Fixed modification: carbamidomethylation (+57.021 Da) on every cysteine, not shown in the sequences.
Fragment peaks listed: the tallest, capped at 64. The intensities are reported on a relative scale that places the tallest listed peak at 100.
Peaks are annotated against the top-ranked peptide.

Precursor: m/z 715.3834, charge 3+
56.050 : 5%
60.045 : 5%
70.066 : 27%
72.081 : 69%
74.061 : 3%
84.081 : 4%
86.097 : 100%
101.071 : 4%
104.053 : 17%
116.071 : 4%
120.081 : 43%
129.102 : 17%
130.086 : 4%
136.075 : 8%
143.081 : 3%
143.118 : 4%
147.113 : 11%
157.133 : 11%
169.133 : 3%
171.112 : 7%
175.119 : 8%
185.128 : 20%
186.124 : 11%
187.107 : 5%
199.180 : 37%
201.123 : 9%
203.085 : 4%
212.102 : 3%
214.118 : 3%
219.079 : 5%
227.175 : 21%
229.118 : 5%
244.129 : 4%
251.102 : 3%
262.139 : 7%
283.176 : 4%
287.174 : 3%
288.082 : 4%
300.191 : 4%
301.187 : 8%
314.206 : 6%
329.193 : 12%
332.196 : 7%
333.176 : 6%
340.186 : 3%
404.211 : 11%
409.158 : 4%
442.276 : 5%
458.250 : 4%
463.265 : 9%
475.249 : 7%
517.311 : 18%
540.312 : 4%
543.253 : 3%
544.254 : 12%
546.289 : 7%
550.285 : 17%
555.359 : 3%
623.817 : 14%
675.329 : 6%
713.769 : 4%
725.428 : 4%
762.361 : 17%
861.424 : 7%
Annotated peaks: [(60.045, "S immonium"), (72.081, "V immonium"), (74.061, "y1(2+)"), (84.081, "K-NH3 immonium"), (86.097, "L/I immonium"), (104.053, "M immonium"), (129.102, "y1-H2O"), (130.086, "y1-NH3"), (143.081, "internal-AA"), (143.118, "internal-LG-CO"), (147.113, "y1"), (157.133, "internal-AI-CO"), (171.112, "internal-LG"), (185.128, "internal-AI"), (186.124, "b2"), (187.107, "internal-VS"), (199.180, "internal-IL-CO"), (203.085, "internal-MA"), (214.118, "internal-AAA"), (219.079, "internal-SM"), (227.175, "internal-IL"), (244.129, "y2-H2O"), (262.139, "y2"), (333.176, "y3"), (404.211, "y4"), (475.249, "y5"), (546.289, "y6"), (675.329, "y7"), (725.428, "b8"), (762.361, "y8"), (861.424, "y9")]
Putative IDs: {"GKLGANAILGVSMAVSEAAAADK": "99%"}
Molecular formula: C91H158N26O31S | Mass error: -1.1 ppm | Intensity explained: 62% | Observed mass: 2143.128 Da | Order taken from the database: G1-K2, L3-I8, L9-A14

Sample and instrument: Biological source: Cryptococcus neoformans VNI. Conditions of this sample: strain: clinical isolate 2807 (VNI); material: cytoplasmic protein extract of yeast cells; medium: minimal medium. For digestion, trypsin was used. Instrument: Q Exactive HF.